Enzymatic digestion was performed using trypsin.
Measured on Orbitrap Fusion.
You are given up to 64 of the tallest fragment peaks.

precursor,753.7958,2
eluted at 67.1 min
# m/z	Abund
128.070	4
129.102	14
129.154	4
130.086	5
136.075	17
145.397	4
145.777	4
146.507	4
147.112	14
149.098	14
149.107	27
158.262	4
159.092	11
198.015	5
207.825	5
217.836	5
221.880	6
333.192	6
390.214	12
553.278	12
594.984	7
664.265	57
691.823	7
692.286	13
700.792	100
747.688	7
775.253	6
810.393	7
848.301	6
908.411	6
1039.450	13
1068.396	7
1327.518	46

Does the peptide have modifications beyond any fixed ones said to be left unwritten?
Yes, namely acetylation on the N-terminus and oxidation on M1.

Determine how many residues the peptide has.
A total of 11 residues.

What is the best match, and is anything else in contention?
  (ac)-M(ox)YDNDQEYGWK, 99%

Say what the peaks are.
y(1)-18 = 129.102; y(1)-17 = 130.086; immonium Y = 136.075; y(1) = 147.112; immonium W = 159.092; y(2) = 333.192; y(3) = 390.214; y(4) = 553.278; y(8) = 1039.450